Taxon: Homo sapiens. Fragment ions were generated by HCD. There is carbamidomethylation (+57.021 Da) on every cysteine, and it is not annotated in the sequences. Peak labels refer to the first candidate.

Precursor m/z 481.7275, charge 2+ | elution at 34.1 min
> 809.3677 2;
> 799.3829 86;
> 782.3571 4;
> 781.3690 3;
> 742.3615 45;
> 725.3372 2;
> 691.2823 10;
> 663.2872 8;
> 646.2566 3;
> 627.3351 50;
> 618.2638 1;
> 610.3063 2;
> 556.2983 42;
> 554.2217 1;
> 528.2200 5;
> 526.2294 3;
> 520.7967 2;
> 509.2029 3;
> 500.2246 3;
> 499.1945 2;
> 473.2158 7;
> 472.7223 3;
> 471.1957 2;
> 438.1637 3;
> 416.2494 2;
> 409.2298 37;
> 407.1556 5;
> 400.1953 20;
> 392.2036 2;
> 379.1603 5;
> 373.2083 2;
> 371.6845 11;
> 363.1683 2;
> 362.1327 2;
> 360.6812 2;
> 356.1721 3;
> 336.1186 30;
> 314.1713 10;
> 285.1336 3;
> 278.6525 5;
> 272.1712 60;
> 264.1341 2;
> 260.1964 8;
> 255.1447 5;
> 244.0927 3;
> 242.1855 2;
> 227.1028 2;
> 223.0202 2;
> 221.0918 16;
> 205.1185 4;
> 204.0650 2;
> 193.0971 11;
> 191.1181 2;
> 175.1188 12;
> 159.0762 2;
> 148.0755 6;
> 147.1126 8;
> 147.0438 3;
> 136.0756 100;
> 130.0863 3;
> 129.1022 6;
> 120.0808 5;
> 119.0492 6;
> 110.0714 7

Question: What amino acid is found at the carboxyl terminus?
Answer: Arginine, written R.

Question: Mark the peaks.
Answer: 136.0756 (Imm-Y), 799.3829 (y7), 272.1712 (y2), 627.3351 (y5), 742.3615 (y6), 556.2983 (y4), 409.2298 (y3), 336.1186 (b3), 400.1953 (y7++), 221.0918 (b2), 175.1188 (y1), 371.6845 (y6++), 193.0971 (a2), 691.2823 (b6), 314.1713 (y5++), 663.2872 (a6), 110.0714 (Imm-H), 473.2158 (precursor-NH3++), 255.1447 (y2-NH3), 407.1556 (b4), 379.1603 (a4), 278.6525 (y4++), 120.0808 (Imm-F), 782.3571 (y7-NH3), 526.2294 (a5), 244.0927 (GDA internal), 472.7223 (precursor-H2O++), 356.1721 (AFH internal), 781.3690 (y7-H2O), 285.1336 (FH internal), 363.1683 (y6-NH3++), 725.3372 (y6-NH3), 392.2036 (y3-NH3), 471.1957 (DAFH internal), 610.3063 (y5-NH3), 554.2217 (b5)

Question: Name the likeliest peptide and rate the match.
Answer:
1. YGDAFHPR [99%]

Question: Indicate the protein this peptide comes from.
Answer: GTP-binding protein Rhes (RASD2, Q96D21), residues 208 to 215.